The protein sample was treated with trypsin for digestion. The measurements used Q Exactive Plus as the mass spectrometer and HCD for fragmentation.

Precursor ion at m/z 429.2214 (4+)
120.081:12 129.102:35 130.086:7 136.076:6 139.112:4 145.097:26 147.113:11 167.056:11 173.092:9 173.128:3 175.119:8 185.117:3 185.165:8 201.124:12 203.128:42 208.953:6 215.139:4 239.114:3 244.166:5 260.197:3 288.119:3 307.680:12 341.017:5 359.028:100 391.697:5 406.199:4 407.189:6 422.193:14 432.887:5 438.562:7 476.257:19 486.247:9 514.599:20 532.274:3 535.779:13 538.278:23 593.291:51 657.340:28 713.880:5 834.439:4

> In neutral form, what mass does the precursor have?
Taking the proton mass 1.00728 off the m/z and then multiplying by 4 gives 1712.856 Da.

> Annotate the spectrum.
175.119 = y(1) +R, 307.680 = y(4)++ +WRP, 535.779 = y(8)++, 593.291 = y(9)++ +D, 657.340 = y(10)++ +K, 438.562 = y(10)+++, 713.880 = y(11)++ +L, 476.257 = y(11)+++, 514.599 = y(12)+++ +D, 538.278 = y(13)+++ +A, 173.092 = b(2) +TA, 288.119 = b(3) +D, 486.247 = b(9)++, 145.097 = a(2)

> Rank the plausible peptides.
TADLKDVNNEWRPR
Assignment confidence: confident, 99%

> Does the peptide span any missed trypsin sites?
Number missed: 1, directly after K5.

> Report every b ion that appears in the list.
b2, b3 and b9.